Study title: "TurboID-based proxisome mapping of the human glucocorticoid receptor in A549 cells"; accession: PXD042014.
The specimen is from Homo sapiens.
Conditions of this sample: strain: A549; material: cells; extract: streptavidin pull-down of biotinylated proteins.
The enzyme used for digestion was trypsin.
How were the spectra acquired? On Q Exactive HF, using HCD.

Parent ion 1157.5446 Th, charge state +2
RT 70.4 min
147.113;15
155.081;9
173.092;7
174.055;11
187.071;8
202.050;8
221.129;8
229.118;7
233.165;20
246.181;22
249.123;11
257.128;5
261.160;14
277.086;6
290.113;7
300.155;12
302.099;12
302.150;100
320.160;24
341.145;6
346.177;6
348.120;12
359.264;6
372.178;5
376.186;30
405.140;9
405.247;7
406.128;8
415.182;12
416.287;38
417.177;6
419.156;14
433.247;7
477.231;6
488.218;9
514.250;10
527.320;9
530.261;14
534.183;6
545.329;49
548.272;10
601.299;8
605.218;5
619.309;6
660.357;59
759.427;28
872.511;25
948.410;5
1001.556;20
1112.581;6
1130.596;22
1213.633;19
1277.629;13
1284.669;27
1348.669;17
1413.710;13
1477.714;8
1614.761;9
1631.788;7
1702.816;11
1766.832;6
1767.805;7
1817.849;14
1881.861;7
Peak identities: 147.113 y1+; 155.081 b2-H2O+; 173.092 b2+; 187.071 internal-DA; 221.129 internal-TF-CO; 229.118 internal-LD; 233.165 internal-FL-CO; 246.181 y2+; 249.123 internal-TF; 261.160 internal-FL; 277.086 internal-M(+15.99)E; 290.113 internal-AW(+31.99); 300.155 internal-LDA; 302.099 internal-DEG; 302.150 b3-H2O+; 320.160 b3+; 348.120 internal-W(+31.99)E; 359.264 y3+; 372.178 internal-EEL; 376.186 internal-FLD; 405.140 internal-DAW(+31.99); 405.247 a4+; 406.128 internal-M(+15.99)EE; 415.182 internal-DEGL; 416.287 y4+; 419.156 internal-AW(+31.99)E; 433.247 b4+; 527.320 y5-H2O+; 530.261 b5-H2O+; 534.183 internal-DAW(+31.99)E; 545.329 y5+; 548.272 b5+; 601.299 b6-H2O+; 619.309 b6+; 660.357 y6+; 759.427 y7+; 872.511 y8+; 948.410 b8-H2O+; 1001.556 y9+; 1112.581 y10-H2O+; 1130.596 y10+; 1213.633 y11-CH4SO+; 1277.629 y11+; 1284.669 y12-CH4SO+; 1348.669 y12+; 1413.710 y13-CH4SO+; 1477.714 y13+; 1631.788 y14-CH4SO+; 1702.816 y15-CH4SO+; 1766.832 y15+; 1817.849 y16-CH4SO+; 1881.861 y16+
Ranking:
* ATFLDAW(+31.99)EAM(+15.99)EELVDEGLVK (90%)
Modifications: dioxidation on W7 and oxidation on M10; Precursor error: +1.0 ppm; Share of listed intensity explained: 90%; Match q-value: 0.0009; Protein match: Aldo-keto reductase family 1 member B10 (AKR1B10, O60218); Order taken from the database: A1-T2